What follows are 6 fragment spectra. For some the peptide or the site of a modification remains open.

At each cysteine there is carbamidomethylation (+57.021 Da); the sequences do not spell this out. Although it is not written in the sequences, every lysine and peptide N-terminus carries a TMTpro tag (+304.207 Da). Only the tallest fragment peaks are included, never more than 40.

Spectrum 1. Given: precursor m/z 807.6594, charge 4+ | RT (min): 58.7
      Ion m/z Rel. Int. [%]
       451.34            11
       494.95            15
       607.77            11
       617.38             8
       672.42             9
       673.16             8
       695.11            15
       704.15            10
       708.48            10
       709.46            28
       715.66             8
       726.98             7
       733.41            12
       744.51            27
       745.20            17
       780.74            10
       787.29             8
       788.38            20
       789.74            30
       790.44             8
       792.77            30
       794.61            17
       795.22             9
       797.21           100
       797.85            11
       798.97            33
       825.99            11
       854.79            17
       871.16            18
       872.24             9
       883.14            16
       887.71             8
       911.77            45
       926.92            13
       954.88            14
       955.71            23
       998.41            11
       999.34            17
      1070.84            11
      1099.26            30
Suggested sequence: unassigned

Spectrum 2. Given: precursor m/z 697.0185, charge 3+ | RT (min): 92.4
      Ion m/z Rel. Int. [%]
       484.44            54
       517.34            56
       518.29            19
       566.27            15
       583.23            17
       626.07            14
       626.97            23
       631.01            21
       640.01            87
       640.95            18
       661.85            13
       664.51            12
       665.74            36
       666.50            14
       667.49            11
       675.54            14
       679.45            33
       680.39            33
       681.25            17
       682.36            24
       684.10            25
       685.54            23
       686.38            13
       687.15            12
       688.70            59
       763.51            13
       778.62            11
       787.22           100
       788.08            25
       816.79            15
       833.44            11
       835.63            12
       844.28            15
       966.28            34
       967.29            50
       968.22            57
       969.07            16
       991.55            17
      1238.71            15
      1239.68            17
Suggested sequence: no peptide assigned

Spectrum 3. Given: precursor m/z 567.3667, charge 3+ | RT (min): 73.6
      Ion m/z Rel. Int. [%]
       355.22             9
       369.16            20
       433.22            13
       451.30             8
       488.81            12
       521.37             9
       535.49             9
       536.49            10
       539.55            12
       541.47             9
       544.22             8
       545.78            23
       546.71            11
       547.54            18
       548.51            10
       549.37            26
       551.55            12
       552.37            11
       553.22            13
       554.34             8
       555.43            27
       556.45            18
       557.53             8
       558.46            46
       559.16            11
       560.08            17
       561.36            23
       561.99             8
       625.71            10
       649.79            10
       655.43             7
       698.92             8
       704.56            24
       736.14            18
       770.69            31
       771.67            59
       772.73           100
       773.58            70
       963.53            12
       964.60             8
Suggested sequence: KRAEVGK
How sure: long shot
Peak identities: 369.16: y4 2+ or b1 2+ | 433.22: y1-H2O | 451.30: y1 | 547.54: b4 2+ | 625.71: b6 2+ | 963.53: y6

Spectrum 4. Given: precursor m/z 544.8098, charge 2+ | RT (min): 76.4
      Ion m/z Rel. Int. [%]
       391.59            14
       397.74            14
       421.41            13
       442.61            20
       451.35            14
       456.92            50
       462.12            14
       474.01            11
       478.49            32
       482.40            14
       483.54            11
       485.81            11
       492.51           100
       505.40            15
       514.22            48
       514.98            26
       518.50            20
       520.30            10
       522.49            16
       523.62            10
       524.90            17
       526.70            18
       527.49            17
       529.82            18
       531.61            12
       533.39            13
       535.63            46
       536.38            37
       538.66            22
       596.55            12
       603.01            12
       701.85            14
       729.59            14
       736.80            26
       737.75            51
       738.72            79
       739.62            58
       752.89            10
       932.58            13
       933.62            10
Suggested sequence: unidentified

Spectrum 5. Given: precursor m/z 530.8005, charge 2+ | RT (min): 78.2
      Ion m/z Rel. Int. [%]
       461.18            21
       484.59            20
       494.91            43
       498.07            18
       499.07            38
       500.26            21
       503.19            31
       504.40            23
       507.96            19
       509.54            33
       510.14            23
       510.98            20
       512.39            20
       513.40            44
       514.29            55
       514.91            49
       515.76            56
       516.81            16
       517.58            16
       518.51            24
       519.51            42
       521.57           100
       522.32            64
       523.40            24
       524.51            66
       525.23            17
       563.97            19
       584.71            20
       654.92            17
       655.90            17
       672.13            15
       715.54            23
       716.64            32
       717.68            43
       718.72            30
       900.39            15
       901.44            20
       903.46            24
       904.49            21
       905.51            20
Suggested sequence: unassigned

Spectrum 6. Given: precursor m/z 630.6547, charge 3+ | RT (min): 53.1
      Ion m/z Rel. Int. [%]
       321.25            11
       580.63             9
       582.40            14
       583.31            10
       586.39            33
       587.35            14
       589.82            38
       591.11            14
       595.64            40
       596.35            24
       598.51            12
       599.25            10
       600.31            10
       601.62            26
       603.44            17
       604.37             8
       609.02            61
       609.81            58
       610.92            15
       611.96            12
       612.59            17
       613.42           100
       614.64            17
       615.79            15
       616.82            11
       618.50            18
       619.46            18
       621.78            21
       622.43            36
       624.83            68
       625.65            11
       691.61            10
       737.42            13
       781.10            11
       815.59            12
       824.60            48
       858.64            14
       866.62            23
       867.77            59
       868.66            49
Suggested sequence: none found

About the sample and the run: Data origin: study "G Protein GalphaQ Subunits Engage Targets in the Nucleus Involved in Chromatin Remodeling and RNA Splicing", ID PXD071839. The sample comes from Homo sapiens. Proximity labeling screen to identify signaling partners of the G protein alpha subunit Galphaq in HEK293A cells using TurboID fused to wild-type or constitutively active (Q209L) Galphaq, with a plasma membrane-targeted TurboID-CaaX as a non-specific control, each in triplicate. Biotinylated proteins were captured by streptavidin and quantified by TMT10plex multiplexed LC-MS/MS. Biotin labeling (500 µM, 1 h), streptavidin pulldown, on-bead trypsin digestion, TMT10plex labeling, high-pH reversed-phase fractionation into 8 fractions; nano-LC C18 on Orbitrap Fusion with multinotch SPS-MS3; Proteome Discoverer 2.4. Experimental condition: strain: HEK293A; material: cells; extract: streptavidin pulldown of biotinylated proteins; multiplexed conditions: Galphaq(Q209L)-TurboID, Galphaq(wild type)-TurboID, TurboID-CaaX control. For digestion, trypsin was used. Which instrument and fragmentation? Orbitrap Fusion and CID. Low-resolution MS/MS; allow 0.5 m/z on fragment masses.